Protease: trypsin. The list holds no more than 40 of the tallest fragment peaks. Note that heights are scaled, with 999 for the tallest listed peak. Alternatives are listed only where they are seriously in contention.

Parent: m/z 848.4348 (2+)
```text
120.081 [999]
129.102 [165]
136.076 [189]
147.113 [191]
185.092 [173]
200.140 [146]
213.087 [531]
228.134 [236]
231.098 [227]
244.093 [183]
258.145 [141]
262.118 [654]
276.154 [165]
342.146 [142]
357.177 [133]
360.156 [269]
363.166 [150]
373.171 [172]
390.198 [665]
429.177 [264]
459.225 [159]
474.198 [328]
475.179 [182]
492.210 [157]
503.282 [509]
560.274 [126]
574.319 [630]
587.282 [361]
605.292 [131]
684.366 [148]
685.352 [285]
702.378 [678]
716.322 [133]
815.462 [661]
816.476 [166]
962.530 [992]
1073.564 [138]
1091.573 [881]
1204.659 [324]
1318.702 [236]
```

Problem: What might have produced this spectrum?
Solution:
- ETFNLEFIQALNEK (near certain)

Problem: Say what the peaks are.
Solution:
120.081,immonium F
129.102,y1-H2O
147.113,y1
200.140,int(NL-CO)
213.087,b2-H2O
228.134,int(NL)
231.098,b2
244.093,int(NE)
258.145,y2-H2O
262.118,int(FN)
276.154,y2
357.177,int(NLE)
360.156,b3-H2O
363.166,int(TFN)
373.171,y3-NH3
390.198,y3
474.198,b4-H2O
475.179,b4-NH3
492.210,b4
503.282,y4
574.319,y5
587.282,b5-H2O
605.292,b5
684.366,y6-H2O
685.352,y6-NH3
702.378,y6
716.322,b6-H2O
815.462,y7
962.530,y8
1073.564,y9-H2O
1091.573,y9
1204.659,y10
1318.702,y11

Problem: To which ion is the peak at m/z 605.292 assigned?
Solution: m/z 605.292 is identified as b5, representing the first 5 residues (ETFNL), charge 1+.

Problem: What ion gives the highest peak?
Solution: Assignment for m/z 120.081: immonium F, i.e. the immonium ion of phenylalanine.